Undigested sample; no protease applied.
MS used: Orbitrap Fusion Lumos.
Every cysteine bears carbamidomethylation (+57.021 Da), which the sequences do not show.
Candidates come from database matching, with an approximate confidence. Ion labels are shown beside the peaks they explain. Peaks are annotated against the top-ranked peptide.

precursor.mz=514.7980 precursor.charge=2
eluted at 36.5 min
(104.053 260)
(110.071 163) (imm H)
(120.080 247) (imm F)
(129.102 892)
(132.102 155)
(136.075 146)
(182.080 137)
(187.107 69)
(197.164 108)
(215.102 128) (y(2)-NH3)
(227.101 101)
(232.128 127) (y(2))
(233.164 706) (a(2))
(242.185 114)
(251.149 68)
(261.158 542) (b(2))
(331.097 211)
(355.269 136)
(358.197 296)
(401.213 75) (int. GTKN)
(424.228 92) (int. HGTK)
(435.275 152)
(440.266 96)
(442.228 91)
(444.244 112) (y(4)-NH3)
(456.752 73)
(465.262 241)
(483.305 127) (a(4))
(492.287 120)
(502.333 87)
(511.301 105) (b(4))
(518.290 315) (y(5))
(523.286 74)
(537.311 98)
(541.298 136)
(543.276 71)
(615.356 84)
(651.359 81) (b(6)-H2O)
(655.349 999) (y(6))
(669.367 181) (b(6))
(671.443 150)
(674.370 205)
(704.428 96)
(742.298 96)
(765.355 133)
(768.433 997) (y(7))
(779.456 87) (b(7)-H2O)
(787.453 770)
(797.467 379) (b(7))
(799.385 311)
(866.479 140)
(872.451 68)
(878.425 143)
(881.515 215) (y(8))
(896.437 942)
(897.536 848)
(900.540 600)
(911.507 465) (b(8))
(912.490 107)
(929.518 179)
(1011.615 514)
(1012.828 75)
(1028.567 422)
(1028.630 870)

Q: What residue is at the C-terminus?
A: Valine, i.e. V.

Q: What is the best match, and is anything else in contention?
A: FLLHGTKNV
Chance of being right: 99%

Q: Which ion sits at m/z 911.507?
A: m/z 911.507 is b(8): the first 8 residues (FLLHGTKN), charge 1+.

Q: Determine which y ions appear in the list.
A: y2, y5, y6, y7 and y8.

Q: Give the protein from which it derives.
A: WD repeat and SOCS box-containing protein 1 (WSB1, Q9Y6I7, Homo sapiens), residues 70 to 78.